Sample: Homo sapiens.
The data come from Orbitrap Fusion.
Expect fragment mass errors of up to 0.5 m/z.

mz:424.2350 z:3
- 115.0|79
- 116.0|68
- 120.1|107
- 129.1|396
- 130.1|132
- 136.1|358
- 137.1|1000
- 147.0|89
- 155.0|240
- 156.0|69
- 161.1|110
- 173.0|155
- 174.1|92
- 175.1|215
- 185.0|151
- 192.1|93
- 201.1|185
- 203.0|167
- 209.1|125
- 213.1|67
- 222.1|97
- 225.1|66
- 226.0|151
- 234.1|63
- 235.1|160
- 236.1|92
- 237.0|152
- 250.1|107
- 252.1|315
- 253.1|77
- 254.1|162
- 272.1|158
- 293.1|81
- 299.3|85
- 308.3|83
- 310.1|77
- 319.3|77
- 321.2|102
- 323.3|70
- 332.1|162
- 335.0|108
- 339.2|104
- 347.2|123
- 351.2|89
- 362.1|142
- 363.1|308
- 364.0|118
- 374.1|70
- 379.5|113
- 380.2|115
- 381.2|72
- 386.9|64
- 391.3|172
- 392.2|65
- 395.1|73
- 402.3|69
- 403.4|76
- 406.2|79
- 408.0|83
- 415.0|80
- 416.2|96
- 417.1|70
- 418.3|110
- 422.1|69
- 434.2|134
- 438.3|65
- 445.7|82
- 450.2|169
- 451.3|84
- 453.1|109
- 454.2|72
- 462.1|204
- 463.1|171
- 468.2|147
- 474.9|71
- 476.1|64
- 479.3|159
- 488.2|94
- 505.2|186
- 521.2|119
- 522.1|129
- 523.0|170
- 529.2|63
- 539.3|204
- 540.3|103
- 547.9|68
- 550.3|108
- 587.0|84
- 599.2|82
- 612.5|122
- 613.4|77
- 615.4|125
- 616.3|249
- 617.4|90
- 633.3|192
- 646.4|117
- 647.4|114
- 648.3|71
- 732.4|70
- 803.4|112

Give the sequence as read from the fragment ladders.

The precursor appears at m/z 424.2350 with charge 3+; its neutral mass is 1269.683 Da.

y series read C-terminus first; origin at water plus a proton (19.018):
y ion 155.0: +136.0 = an unresolved gap
y ion 254.1: +99.1 = V
y ion 391.3: +137.2 = H
y ion 505.2: +113.9 = N
y ion 633.3: +128.1 = K/Q
y ion 732.4: +99.1 = V
y ion 803.4: +71.0 = A
Whole peptide (MH+) minus the last y ion: 467.3 = an unresolved gap

b-ion ladder, read starting at the N-terminus, from a single proton (1.007):
b ion 339.2: +338.2 = an unresolved gap
b ion 468.2: +129.0 = E
b ion 539.3: +71.1 = A

Sequence with mass gaps: <338.2>EAV(K/Q)NHV<136.0>.

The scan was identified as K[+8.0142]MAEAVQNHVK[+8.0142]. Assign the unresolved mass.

338.2 Da is K[+8.0142]MA, whose residues add up to 338.187.
136.0 Da is K[+8.0142], whose residues add up to 136.109.
The whole peptide comes to 1269.683 Da, against 1269.683 measured.

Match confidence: 0.99
Ion assignments: 137.1: y1-H2O; 155.0: y1; 539.3: b5; 633.3: y5; 505.2: y4; 391.3: y3; 254.1: y2; 468.2: b4; 803.4: y7; 250.1: b2-H2O; 339.2: b3; 488.2: y4-NH3; 374.1: y3-NH3; 732.4: y6; 402.3: y7 2+; 392.2: y3 isotope